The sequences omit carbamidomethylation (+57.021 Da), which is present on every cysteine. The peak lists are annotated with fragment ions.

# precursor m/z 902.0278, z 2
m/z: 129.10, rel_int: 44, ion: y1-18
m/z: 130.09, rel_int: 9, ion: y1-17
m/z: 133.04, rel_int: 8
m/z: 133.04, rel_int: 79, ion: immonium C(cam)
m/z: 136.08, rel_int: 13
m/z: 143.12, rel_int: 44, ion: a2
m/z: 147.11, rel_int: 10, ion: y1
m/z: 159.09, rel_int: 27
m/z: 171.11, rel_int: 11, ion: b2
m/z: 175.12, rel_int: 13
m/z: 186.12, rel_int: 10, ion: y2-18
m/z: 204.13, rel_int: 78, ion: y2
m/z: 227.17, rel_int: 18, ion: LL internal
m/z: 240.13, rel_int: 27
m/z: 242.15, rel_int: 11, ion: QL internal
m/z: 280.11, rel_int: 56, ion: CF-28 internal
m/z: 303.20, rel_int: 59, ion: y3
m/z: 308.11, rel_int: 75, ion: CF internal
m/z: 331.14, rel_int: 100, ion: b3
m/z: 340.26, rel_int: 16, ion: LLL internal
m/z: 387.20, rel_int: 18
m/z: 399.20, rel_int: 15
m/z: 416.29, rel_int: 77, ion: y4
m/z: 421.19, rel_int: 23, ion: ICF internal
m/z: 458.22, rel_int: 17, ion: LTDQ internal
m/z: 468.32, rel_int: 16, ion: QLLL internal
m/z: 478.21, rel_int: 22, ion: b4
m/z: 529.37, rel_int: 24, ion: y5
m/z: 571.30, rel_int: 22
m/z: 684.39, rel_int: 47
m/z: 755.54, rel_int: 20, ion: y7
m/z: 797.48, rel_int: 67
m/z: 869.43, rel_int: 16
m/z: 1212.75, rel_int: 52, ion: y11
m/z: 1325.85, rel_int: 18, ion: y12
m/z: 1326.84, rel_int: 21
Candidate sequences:
#1 GICFLTDQLLLILVGK [almost certain, 99%]
PTMs: only the fixed ones; Chemical formula: C84H143N19O22S; Monoisotopic mass: 1802.0376 Da; Matched intensity: 75%; Bonds covered: 10 of 15; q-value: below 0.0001; Order taken from the database: G1-I2, T6-L9

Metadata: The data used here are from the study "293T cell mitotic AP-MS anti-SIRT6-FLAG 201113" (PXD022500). organism=Homo sapiens. Sample conditions: strain: HEK293T; material: cells; treatment: paclitaxel (mitotic arrest); time: mitosis; medium: DMEM with 10% fetal bovine serum; extract: anti-FLAG immunoprecipitation, in-gel digest. Digest: trypsin. Spectra from Q Exactive HF, fragmentation method HCD.